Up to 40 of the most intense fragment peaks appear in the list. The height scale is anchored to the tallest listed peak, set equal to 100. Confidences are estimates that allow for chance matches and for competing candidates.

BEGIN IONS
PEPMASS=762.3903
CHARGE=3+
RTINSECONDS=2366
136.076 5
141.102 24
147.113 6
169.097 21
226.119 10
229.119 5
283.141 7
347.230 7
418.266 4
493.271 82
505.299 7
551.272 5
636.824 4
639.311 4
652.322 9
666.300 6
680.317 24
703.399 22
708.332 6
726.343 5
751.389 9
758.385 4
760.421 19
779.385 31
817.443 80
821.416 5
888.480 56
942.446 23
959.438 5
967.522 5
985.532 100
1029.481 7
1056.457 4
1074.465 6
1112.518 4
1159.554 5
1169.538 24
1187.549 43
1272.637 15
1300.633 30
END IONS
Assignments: y1 = 147.113, y3 = 347.230, y4 = 418.266, y5 = 505.299, y7 = 703.399, y8 = 760.421, y9 = 817.443, y10 = 888.480, y11 = 985.532, y11^2 = 493.271, b2 = 229.119, b6 = 680.317, b7 = 779.385, b8 = 942.446, b9 = 1029.481, b11 = 1187.549, b12 = 1300.633, y11-H2O = 967.522, b10-H2O = 1112.518, b11-H2O = 1169.538, a6 = 652.322, a7 = 751.389, a11 = 1159.554, a12 = 1272.637, internal PA-CO = 141.102, internal PA = 169.097, internal PAG = 226.119, internal PAGG = 283.141, Y immonium = 136.076
Rank 1: IDAGWHVYSTGLPAGGPTSASIK
Conf.: 99%
Molecular formula: C103H157N27O32; Theoretical neutral mass: 2284.1488 Da; Precursor mass error: +0.1 ppm; Matched intensity: 93%; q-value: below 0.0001

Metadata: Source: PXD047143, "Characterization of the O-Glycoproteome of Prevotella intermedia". The sample was taken from Prevotella intermedia ATCC 25611 = DSM 20706. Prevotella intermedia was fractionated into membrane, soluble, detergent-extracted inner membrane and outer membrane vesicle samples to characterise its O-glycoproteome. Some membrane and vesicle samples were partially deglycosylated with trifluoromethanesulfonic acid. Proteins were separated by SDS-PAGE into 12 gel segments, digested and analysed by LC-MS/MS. The peptides come from proteins digested with trypsin. The spectra were recorded on Orbitrap Fusion Lumos.